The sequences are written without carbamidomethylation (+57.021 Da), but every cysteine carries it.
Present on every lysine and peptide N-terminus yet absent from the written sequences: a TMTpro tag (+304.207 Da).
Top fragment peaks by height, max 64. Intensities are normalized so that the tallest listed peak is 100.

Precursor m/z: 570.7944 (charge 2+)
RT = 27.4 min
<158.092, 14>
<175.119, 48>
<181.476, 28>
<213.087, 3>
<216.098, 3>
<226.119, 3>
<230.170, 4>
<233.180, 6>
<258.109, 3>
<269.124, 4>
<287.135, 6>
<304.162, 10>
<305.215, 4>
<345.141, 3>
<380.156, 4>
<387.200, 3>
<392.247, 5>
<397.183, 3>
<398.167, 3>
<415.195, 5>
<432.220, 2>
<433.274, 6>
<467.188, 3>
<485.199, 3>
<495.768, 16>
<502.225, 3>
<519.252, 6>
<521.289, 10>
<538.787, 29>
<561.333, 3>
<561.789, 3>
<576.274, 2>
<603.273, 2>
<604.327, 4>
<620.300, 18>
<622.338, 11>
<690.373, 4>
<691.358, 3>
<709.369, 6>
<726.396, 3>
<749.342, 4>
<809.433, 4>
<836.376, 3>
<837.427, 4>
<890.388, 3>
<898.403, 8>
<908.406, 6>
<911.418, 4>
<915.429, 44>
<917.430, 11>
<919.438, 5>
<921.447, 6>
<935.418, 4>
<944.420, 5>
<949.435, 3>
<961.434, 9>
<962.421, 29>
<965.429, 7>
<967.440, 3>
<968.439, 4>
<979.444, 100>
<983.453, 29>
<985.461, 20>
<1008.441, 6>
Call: SETSQER
Est. probability: 99%
Modified residues: only the fixed ones
Chemical formula: C39[13C]7H78N12[15N]2O19
Theoretical neutral mass: 1139.5743 Da
Error: -0.1 ppm
Bonds covered: 6 of 6
Protein's organism: Mus musculus
Measured neutral mass: 1139.574 Da
Order not fixed by the main ion series: none
Labelled peaks: 175.119: y1, 304.162: y2, 432.220: y3, 519.252: y4, 620.300: y5, 749.342: y6, 392.247: b1, 521.289: b2, 622.338: b3, 709.369: b4, 837.427: b5, 158.092: y1-NH3, 287.135: y2-NH3, 415.195: y3-NH3, 502.225: y4-NH3, 603.273: y5-NH3, 604.327: b3-H2O, 691.358: b4-H2O, 809.433: a5, 561.789: parent-H2O^2+, 345.141: internal SQE, 305.215: intact tag

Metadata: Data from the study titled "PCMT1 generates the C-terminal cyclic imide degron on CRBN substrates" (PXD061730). The study covers Homo sapiens and Mus musculus. The sample: run type: fraction series; material: hippocampus; tmt channels: wild type and Crbn knockout mice (4 each); fraction: 14. Enzyme used for proteolysis: trypsin. Instrument = Orbitrap Eclipse; fragmentation = HCD.